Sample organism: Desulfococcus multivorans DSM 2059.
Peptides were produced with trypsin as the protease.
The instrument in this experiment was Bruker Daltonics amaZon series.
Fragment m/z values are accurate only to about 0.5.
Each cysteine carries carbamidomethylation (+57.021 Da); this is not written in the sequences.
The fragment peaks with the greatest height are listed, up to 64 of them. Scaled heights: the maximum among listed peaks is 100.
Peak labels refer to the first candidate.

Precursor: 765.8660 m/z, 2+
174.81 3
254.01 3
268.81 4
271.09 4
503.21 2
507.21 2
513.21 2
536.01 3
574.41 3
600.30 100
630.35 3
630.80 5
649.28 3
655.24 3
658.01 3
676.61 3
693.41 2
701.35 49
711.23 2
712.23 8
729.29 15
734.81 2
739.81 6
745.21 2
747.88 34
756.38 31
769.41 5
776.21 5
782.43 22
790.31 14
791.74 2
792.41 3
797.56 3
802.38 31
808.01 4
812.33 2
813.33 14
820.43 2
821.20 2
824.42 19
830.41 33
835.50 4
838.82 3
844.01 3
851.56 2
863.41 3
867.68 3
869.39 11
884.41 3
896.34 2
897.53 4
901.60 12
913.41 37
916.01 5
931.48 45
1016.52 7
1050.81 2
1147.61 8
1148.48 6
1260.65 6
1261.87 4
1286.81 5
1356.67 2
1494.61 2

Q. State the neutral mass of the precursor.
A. 1529.717 Da, the result of (m/z minus 1.00728) times 2.

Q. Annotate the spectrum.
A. y4 = 503.21; y5 +P = 600.30; y6 +T = 701.35; y7 +T = 802.38; y8 +V = 901.60; y9 +D = 1016.52; y10 +M = 1147.61; y10^2 = 574.41; y11 +I = 1260.65; y11^2 = 630.80; b3 +NGV = 271.09; b6 +IMD = 630.35; b7 +V = 729.29; b8 +T = 830.41; b9 +T = 931.48; b13 = 1356.67; y8-NH3 = 884.41; b8-H2O = 812.33; b8-NH3 = 813.33; b9-H2O = 913.41; y10 iso1 = 1148.48

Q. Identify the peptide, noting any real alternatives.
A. NGVIMDVTTPEQAR (prob. 0.99)

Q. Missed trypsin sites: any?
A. No missed sites.